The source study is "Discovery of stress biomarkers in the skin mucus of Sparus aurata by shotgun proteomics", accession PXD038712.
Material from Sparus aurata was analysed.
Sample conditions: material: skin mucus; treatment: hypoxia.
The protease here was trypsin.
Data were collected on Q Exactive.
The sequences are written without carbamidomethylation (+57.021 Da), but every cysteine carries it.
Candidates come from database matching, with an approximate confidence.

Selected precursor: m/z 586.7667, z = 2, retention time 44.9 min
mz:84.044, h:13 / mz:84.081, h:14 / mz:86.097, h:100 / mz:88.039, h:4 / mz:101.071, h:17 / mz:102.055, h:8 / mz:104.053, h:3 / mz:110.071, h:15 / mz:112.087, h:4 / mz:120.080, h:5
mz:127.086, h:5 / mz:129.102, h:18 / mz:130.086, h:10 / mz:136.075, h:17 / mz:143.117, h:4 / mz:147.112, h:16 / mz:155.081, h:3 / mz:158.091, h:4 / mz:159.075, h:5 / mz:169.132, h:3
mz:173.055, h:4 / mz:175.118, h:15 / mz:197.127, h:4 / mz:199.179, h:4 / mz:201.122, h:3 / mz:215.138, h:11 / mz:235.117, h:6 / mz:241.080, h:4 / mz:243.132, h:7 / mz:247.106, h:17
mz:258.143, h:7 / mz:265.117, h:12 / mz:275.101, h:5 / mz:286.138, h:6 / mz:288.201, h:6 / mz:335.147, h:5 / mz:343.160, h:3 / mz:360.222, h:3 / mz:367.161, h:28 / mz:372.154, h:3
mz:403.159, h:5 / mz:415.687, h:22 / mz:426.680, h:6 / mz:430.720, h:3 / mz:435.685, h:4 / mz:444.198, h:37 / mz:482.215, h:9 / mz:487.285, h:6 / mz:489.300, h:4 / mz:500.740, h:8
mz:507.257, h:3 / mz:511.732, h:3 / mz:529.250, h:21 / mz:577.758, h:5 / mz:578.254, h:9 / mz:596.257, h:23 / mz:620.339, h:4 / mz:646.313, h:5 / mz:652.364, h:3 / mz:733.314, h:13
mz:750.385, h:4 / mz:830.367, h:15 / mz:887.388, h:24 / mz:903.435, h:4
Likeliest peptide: DGLGPHNFCR
Estimated probability: 0.99
PTMs: only the fixed ones
Elemental formula: C49H73N17O15S
Calculated monoisotopic mass: 1171.5193 Da
Backbone bonds with an ion: 9 of 9
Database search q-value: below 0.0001
Residues whose order the peaks leave open: none
Interpreted peaks:
- immonium L/I, 86.097
- y7^2, 444.198
- y5^2, 367.161
- y7, 887.388
- y4, 596.257
- y6^2, 415.687
- y9^2, 529.250
- immonium H, 110.071
- y1, 175.118
- y6, 830.367
- y5, 733.314
- y3, 482.215
- precursor-NH3^2, 578.254
- y8^2, 500.740
- a3, 258.143
- int PH, 235.117
- b3, 286.138
- immonium F, 120.080
- y2, 335.147
- precursor-H2O^2, 577.758
- int GP-CO, 127.086
- y7-NH3^2, 435.685
- b2, 173.055
- immonium R-NH3, 112.087
- y1-NH3, 158.091
- a1, 88.039
- int GP, 155.081
- b4, 343.160